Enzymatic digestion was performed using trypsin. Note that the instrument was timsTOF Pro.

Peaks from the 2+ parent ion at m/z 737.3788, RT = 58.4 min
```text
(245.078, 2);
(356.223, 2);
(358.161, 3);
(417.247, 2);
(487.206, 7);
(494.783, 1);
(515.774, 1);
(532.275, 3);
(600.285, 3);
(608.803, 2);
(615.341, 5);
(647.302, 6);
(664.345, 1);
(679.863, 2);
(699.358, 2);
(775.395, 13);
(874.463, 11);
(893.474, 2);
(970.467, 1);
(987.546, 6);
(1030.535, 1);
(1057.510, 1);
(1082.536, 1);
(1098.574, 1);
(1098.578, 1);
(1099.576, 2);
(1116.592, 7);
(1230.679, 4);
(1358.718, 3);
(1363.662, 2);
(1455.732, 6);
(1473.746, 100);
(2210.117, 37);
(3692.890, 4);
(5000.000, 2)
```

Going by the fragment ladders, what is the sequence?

The neutral mass calculated from the precursor m/z 737.3788 and charge 2+ is 1472.743 Da.

y ladder, starting at 19.018 for water plus a proton, read from the C-terminus:
y 417.247: +398.229 = a gap that this step does not resolve
y 532.275: +115.028 = D
y 647.302: +115.027 = D
y 775.395: +128.093 = K
y 874.463: +99.068 = V
y 987.546: +113.083 = L/I
y 1116.592: +129.046 = E
y 1358.718: +242.126 = a gap (could be E + L/I, or K + N, in either order)
What is left from the last y ion to MH+: 115.03 = D

In the b series, reading runs from the N-terminus and begins at a proton (1.007):
b2 245.078: +244.071 = a gap (could be D + E, or M(+15.99) + P, in either order)
b3 358.161: +113.083 = L/I
b4 487.206: +129.045 = E
b5 600.285: +113.079 = L/I
b6 699.358: +99.073 = V
b 1057.510: +358.152 = a gap that this step does not resolve
Subtracting water and the last b ion from MH+: 398.23 = a gap that this step does not resolve

The complement of y 1358.718 lies 129.04 from b 245.078: E

These singly charged ions give only part of the sequence: DELELVKDD[gap 398.229]. L = Leu or Ile.

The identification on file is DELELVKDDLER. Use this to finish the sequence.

LER weighs 398.228, for the gap of 398.229.
Peptide mass: 1472.736 Da (calculated).

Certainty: almost certain
Annotated peaks: 245.08 is b2, 358.16 is b3, 417.25 is y3, 487.21 is b4, 532.28 is y4, 600.29 is b5, 615.34 is y10^2, 647.30 is y5, 679.86 is y11^2, 699.36 is b6, 775.40 is y6, 874.46 is y7, 987.55 is y8, 1057.51 is b9, 1098.58 is y9-H2O, 1099.58 is y9-NH3, 1116.59 is y9, 1358.72 is y11, 1473.75 is p